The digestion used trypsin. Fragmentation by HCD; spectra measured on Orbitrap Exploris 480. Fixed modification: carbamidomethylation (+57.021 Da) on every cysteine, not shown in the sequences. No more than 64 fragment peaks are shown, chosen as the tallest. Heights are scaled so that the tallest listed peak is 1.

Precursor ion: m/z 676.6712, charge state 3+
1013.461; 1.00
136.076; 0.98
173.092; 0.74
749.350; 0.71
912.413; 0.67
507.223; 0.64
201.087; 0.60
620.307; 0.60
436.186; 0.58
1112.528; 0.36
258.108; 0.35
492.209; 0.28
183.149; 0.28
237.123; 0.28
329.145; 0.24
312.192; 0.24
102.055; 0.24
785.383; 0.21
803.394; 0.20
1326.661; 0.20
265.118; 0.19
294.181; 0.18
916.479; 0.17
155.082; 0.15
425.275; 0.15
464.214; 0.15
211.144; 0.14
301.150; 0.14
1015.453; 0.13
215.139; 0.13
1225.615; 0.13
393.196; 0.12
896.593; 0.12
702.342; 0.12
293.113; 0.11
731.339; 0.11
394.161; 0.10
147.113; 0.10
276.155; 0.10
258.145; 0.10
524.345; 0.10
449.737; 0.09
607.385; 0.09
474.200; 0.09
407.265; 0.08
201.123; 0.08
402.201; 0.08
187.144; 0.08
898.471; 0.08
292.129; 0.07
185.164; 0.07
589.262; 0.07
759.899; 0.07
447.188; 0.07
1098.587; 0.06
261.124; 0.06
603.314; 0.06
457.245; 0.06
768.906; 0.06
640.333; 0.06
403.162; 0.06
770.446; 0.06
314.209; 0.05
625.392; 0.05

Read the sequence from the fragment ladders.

Precursor (3+) at m/z 676.6712: neutral mass 2026.992 Da.

y-ion ladder, read starting at the C-terminus, from H2O plus a proton (19.018):
y1 147.113: +128.095 = K
y2 276.155: +129.042 = E
y3 436.186: +160.031 = C(+57.02)
y4 507.223: +71.037 = A
y5 620.307: +113.084 = L/I
y6 749.350: +129.043 = E
y7 912.413: +163.063 = Y
y8 1013.461: +101.048 = T
y9 1112.528: +99.067 = V
y10 1225.615: +113.087 = L/I
y11 1326.661: +101.046 = T
From the final y ion to the whole peptide (MH+): 701.34 = a stretch of undetermined residues

b series, reading in from the N-terminus, initial value a proton (1.007):
b2 201.087: +200.080 = a gap that fits A + E (order open)
b3 258.108: +57.021 = G
b4 329.145: +71.037 = A
b5 492.209: +163.064 = Y
b6 589.262: +97.053 = P
b7 702.342: +113.080 = L/I
b8 803.394: +101.052 = T
b9 916.479: +113.085 = L/I

Together the steps give {200.080}GAYPLTLVTYELACEK, with each open stretch written as its mass. L = Leu or Ile.

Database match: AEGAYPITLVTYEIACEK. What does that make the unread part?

200.080 Da is AE, whose residues add up to 200.080.
Its calculated mass is 2026.992 Da, and the precursor gives 2026.992.

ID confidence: 0.99
Assignments: 102.055 -> imm. E, 136.076 -> imm. Y, 147.113 -> y1, 173.092 -> a2, 183.149 -> int PI-CO, 187.144 -> int IT-CO, 201.087 -> b2, 201.123 -> int VT, 211.144 -> int PI, 215.139 -> int IT, 237.123 -> int TY-CO, 258.108 -> b3, 258.145 -> y2-H2O, 261.124 -> int YP, 265.118 -> int TY, 276.155 -> y2, 292.129 -> int GAY, 293.113 -> int YE, 294.181 -> int PIT-H2O, 301.150 -> a4, 312.192 -> int PIT, 314.209 -> int TLV, 329.145 -> b4, 394.161 -> int TYE, 425.275 -> int PITL, 436.186 -> y3, 464.214 -> a5, 474.200 -> b5-H2O, 492.209 -> b5, 507.223 -> y4, 524.345 -> int PITLV, 589.262 -> b6, 620.307 -> y5, 625.392 -> int PITLVT, 702.342 -> b7, 731.339 -> y6-H2O, 749.350 -> y6, 759.899 -> y13-H2O^2+, 768.906 -> y13^2+, 785.383 -> b8-H2O, 803.394 -> b8, 898.471 -> b9-H2O, 912.413 -> y7, 916.479 -> b9, 1013.461 -> y8, 1098.587 -> b11-H2O, 1112.528 -> y9, 1225.615 -> y10, 1326.661 -> y11